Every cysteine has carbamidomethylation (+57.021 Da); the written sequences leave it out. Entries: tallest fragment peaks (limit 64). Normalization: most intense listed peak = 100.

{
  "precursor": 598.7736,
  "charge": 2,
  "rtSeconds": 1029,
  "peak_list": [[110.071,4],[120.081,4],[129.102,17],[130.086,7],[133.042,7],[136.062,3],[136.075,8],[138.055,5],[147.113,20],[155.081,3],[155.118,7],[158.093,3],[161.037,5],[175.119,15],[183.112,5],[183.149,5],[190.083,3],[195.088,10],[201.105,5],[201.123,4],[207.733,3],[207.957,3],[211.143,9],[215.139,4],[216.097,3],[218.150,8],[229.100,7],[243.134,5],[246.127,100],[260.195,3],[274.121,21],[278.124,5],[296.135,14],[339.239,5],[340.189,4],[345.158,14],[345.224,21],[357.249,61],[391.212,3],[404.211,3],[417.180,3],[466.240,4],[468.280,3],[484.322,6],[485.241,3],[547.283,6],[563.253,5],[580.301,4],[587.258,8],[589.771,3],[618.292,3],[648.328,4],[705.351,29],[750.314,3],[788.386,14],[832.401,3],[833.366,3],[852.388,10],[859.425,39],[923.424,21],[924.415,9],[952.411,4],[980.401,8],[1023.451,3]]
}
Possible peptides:
  CIAM[Oxidation]GTSDGLR (99%)
PTMs: oxidation on M4; Elemental formula: C46H81N15O18S2; Measured neutral mass: 1195.533 Da
Explained peaks:
* 133.042 = a1
* 158.093 = y1-NH3
* 175.119 = y1
* 246.127 = a2
* 274.121 = b2
* 345.158 = b3
* 345.224 = y3
* 547.283 = y5
* 589.771 = p-H2O^2
* 648.328 = y6
* 705.351 = y7
* 788.386 = y8-CH4SO
* 852.388 = y8
* 859.425 = y9-CH4SO
* 923.424 = y9

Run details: Proteolysis was carried out with trypsin. Run on Q Exactive, fragmented with HCD.